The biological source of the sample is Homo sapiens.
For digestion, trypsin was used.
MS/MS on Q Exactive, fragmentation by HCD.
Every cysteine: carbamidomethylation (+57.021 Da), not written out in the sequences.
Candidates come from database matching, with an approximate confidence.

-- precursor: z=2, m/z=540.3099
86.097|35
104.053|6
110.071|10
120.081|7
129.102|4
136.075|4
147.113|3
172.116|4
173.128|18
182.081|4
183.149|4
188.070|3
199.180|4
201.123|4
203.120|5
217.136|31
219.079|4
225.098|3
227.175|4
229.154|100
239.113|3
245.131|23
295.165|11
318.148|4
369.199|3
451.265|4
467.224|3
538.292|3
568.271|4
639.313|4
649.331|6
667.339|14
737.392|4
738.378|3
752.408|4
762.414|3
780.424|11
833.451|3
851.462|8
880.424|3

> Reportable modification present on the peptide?
No, none.

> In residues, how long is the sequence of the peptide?
A total of 10 residues.

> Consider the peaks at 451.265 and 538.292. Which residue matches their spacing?
Delta = 87.027; match: serine (S) (residue mass 87.032).

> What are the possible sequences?
VLTHSELAPL, probability 99%

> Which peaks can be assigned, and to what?
229.154 is y2; 451.265 is b4; 538.292 is b5; 667.339 is b6; 780.424 is b7; 851.462 is b8; 649.331 is b6-H2O; 762.414 is b7-H2O; 833.451 is b8-H2O; 225.098 is HS internal; 239.113 is TH internal; 467.224 is HSEL internal; 86.097 is L/I immonium; 110.071 is H immonium